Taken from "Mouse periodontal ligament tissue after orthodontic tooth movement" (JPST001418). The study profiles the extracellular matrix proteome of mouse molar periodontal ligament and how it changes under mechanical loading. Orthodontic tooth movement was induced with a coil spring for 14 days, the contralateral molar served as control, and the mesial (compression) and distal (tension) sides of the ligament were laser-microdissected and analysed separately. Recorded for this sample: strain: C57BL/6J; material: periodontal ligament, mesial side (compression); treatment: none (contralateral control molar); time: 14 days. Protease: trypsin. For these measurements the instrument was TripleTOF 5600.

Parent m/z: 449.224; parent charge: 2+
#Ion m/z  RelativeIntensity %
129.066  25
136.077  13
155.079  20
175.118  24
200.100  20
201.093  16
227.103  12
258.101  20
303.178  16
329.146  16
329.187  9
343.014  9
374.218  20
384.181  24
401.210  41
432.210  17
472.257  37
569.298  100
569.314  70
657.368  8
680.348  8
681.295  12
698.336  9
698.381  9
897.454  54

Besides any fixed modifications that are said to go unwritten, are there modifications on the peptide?
Negative.

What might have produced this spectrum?
AGAEPAPER
Reliability: 99%

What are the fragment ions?
b2 129.066; y1 175.118; b3 200.100; int(EP) 227.103; b4 329.146; y3-NH3 384.181; y3 401.210; y4 472.257; y5 569.298; y6-H2O 680.348; y6 698.336

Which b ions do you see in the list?
b2, b3 and b4.

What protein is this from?
Kininogen, LMW (Q7M084), residues 79 to 87; number of other genes with the same peptide: 1.